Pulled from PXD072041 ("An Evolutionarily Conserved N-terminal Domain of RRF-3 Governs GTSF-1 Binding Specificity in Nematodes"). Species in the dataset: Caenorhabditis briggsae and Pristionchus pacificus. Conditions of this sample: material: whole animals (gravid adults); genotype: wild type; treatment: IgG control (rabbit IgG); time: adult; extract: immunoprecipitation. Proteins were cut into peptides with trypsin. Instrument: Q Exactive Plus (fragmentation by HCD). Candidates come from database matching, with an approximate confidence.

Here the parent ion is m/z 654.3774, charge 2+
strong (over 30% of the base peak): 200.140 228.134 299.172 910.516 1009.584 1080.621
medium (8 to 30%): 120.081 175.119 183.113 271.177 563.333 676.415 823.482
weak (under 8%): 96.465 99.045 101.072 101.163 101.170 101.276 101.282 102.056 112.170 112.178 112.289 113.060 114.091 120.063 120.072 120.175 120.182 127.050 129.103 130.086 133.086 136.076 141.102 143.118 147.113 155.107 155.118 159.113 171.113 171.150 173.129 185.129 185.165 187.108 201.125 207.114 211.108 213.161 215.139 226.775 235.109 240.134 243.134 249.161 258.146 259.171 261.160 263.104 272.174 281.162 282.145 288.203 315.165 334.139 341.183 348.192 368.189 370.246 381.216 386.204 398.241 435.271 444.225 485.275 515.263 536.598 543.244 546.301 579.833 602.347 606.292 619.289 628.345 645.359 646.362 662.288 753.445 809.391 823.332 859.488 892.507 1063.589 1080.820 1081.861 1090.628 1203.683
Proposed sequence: NLAVSFIQFIR (0.99)
Monoisotopic mass: 1306.7398 Da | Matched intensity: 83% | Backbone bonds with an ion: 9 of 10 | From protein: Ubiquitin-conjugating enzyme E2 J2 (WBGene00117732, A0A2A6B5W3) | Measured neutral mass: 1306.740 Da | Stretches of unproven order: N1-L2
Fragment ions: y1 +R at 175.119 | y2 +I at 288.203 | y3 +F at 435.271 | y4 +Q at 563.333 | y5 +I at 676.415 | y6 +F at 823.482 | y7 +S at 910.516 | y8 +V at 1009.584 | y9 +A at 1080.621 | b2 +NL at 228.134 | b3 +A at 299.172 | b4 +V at 398.241 | b5 +S at 485.275 | y4-NH3 at 546.301 | y7-H2O at 892.507 | y9-NH3 at 1063.589 | b2-NH3 at 211.108 | b3-H2O at 281.162 | b3-NH3 at 282.145 | b4-NH3 at 381.216 | a2 at 200.140 | a3 at 271.177 | a4 at 370.246 | int. AV-CO at 143.118 | int. VS-CO at 159.113 | int. AV at 171.113 | int. LA at 185.129 | int. VS at 187.108 | int. SF-CO at 207.114 | int. SF at 235.109 | int. AVS-H2O at 240.134 | int. AVS at 258.146 | int. FI at 261.160 | int. SFI at 348.192 | imm. Q at 101.072 | imm. F at 120.081